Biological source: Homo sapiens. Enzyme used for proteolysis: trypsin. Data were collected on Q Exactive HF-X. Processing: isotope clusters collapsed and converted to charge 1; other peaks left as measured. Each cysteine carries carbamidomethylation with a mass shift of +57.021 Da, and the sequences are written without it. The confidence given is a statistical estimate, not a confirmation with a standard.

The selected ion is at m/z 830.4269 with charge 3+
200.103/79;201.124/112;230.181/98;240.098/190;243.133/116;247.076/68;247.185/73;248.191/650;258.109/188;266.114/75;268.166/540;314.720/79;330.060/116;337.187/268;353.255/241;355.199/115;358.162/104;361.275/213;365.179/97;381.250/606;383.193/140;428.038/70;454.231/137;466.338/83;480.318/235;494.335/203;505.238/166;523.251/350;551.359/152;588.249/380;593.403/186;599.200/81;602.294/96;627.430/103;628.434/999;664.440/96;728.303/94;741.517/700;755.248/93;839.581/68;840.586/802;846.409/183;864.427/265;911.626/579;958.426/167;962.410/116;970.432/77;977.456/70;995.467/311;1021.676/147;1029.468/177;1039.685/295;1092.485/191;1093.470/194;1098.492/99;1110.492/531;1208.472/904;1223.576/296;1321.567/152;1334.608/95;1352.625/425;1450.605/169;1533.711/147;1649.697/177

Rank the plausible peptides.
EGPVAS[+79.9663]PPFMDLEQAVLPAVIPK[+4.0251] - confident

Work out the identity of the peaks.
200.103 = int QA; 230.181 = y2-H2O; 240.098 = int EQ-H2O; 243.133 = int LE; 247.076 = int MD; 248.191 = y2; 258.109 = int EQ; 266.114 = b3-H2O; 268.166 = int PVA; 314.720 = y6²⁺; 355.199 = a4; 358.162 = int DLE; 361.275 = y3; 365.179 = b4-H2O; 381.250 = int AVLP; 383.193 = b4; 454.231 = b5; 523.251 = b6-H3PO4; 588.249 = int PPFMD; 628.434 = y6; 741.517 = y7; 840.586 = y8; 864.427 = b9-H3PO4; 911.626 = y9; 962.410 = b9; 995.467 = b10-H3PO4; 1039.685 = y10; 1110.492 = b11-H3PO4; 1208.472 = b11; 1223.576 = b12-H3PO4; 1321.567 = b12; 1352.625 = b13-H3PO4; 1450.605 = b13; 1649.697 = b15